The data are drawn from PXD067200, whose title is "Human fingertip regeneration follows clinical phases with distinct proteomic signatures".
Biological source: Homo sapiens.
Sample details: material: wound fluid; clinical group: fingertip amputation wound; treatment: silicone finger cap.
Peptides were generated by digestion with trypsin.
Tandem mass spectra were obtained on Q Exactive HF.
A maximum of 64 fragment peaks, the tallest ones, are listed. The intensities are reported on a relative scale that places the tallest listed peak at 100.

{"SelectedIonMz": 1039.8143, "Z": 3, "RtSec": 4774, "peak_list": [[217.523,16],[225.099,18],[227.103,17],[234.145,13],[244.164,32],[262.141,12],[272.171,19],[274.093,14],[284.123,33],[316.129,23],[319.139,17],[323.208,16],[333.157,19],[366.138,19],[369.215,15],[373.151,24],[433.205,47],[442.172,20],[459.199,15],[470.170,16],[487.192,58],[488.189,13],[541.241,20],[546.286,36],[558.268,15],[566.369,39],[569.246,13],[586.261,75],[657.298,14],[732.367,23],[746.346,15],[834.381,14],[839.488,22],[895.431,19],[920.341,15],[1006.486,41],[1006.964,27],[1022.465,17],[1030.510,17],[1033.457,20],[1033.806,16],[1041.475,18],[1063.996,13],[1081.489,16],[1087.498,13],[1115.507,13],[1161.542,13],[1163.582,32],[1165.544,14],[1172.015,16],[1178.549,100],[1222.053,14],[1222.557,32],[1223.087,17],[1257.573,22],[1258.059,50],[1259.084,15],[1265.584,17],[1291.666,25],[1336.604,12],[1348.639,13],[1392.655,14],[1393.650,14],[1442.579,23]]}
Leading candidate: QGFGNVATNTDGK(me3)NYC(cam)GLPGEYWLGNDK
Certainty: 35%
Measured neutral mass: 3116.421 Da
Identified fragments:
- 262.141: y2
- 284.123: internal PGE
- 316.129: b3-NH3
- 319.139: internal FGN
- 333.157: b3
- 373.151: b4-NH3
- 433.205: y4
- 487.192: b5-NH3
- 541.241: y9++
- 546.286: y5
- 586.261: b6-NH3
- 657.298: b7-NH3
- 732.367: y6
- 746.346: y13-NH3++
- 895.431: y7
- 1006.964: y17++
- 1033.806: p-H2O+++
- 1081.489: y9
- 1087.498: b11-H2O
- 1161.542: y10-NH3
- 1178.549: y10
- 1222.557: y21++
- 1258.059: y22++
- 1348.639: y12